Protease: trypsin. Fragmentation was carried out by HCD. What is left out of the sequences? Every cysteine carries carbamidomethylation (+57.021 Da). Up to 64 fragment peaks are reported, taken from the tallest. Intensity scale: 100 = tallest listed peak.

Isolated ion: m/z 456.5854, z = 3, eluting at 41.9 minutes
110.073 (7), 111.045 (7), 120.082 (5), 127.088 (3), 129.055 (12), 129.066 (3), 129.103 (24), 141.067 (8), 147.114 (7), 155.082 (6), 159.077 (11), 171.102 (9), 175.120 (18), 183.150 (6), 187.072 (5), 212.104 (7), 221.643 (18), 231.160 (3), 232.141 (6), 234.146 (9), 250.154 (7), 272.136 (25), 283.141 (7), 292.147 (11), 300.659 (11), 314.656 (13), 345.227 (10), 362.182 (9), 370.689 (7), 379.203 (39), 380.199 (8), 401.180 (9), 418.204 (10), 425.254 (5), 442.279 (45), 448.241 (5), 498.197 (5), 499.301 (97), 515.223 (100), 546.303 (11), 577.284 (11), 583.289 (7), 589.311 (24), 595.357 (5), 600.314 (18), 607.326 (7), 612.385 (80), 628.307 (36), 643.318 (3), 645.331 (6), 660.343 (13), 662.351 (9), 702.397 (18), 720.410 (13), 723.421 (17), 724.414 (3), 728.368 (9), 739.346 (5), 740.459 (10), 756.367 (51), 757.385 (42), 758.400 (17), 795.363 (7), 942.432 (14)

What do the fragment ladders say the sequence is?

The 3+ precursor ion, m/z 456.5854, has neutral mass 1366.734 Da.

y ladder, read from the C-terminal end, beginning with water plus a proton (19.018):
y1 175.120: +156.102 = R
y2 232.141: +57.021 = G
y3 345.227: +113.086 = L/I
y4 442.279: +97.052 = P
y5 499.301: +57.022 = G
y6 612.385: +113.084 = L/I
Step from the last y ion to MH+: 755.36 = unidentified residues

The b series is read from the N-terminus and starts from a proton (1.007):
b2 272.136: +271.129 = a gap consistent with D + R
b3 401.180: +129.044 = E
b4 515.223: +114.043 = N
b5 628.307: +113.084 = L/I
b6 756.367: +128.060 = Q

Reading, N- to C-terminus: [gap 271.129]ENLQLGPLGR (unresolved stretches are given as masses). Each L may be isoleucine.

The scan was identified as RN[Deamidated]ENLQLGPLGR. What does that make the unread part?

271.129 = RN[Deamidated] (calculated 271.128)
The whole peptide comes to 1366.732 Da, against 1366.734 measured.

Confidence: 0.99
Assignments: 515.223 = b4, 499.301 = y5, 612.385 = y6, 756.367 = b6, 442.279 = y4, 628.307 = b5, 272.136 = b2, 600.314 = a5, 175.120 = y1, 221.643 = y4^2, 723.421 = y7-17, 314.656 = b5^2, 345.227 = y3, 401.180 = b3, 728.368 = a6, 250.154 = y5^2, 232.141 = y2, 155.082 = internal GP, 739.346 = b6-17, 595.357 = y6-17, 425.254 = y4-17, 498.197 = b4-17, 127.088 = internal GP-28